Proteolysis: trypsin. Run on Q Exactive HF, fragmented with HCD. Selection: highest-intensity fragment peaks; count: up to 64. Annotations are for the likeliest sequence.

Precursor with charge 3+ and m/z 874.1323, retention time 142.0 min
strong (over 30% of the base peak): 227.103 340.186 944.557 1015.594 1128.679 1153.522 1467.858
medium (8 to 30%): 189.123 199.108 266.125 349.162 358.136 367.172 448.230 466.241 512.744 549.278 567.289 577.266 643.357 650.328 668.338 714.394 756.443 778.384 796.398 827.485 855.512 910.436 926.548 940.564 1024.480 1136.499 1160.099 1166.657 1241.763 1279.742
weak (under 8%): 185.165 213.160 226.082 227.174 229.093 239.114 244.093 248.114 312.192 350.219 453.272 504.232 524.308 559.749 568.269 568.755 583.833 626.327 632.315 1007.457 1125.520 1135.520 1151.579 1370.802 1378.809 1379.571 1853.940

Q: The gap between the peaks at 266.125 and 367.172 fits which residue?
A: The spacing comes out at 101.047. That corresponds to threonine (T), residue mass 101.048.

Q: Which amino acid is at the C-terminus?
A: Alanine, symbol A.

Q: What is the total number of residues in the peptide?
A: The peptide has 24 residues.

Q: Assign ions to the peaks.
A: [(189.12, "y2"), (944.56, "y8"), (1015.59, "y9"), (1128.68, "y10"), (1241.76, "y11"), (1370.80, "y12"), (1467.86, "y13"), (266.13, "b3"), (367.17, "b4"), (466.24, "b5"), (567.29, "b6"), (668.34, "b7"), (796.40, "b8"), (910.44, "b9"), (1024.48, "b10"), (512.74, "b10^2"), (1153.52, "b11"), (577.27, "b11^2"), (1160.10, "b21^2"), (926.55, "y8-H2O"), (248.11, "b3-H2O"), (349.16, "b4-H2O"), (448.23, "b5-H2O"), (549.28, "b6-H2O"), (650.33, "b7-H2O"), (778.38, "b8-H2O"), (1007.46, "b10-NH3"), (504.23, "b10-NH3^2"), (1135.52, "b11-H2O"), (1136.50, "b11-NH3"), (568.76, "b11-NH3^2"), (1151.58, "b21-NH3^2"), (185.17, "IV-CO internal"), (199.11, "EP-CO internal"), (213.16, "IV internal"), (226.08, "NE-H2O internal"), (227.10, "EP internal"), (227.17, "LL internal"), (229.09, "NN internal"), (239.11, "HT internal"), (244.09, "NE internal"), (340.19, "PEL internal"), (358.14, "NNE internal"), (453.27, "PELL internal"), (524.31, "PELLA internal"), (643.36, "PLRFE internal"), (756.44, "PLRFEI internal")]

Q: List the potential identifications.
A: GAHTVTTQNNEPELLAPLRFEIVA
Est. probability: 99%

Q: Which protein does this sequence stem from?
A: Large ribosomal subunit protein eL21 (rpl-21, P34334, Caenorhabditis elegans), residues 138 to 161.

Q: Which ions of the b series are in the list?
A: b3, b4, b5, b6, b7, b8, b9, b10, b11 and b21.

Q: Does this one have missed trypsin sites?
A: 1 found, after R19.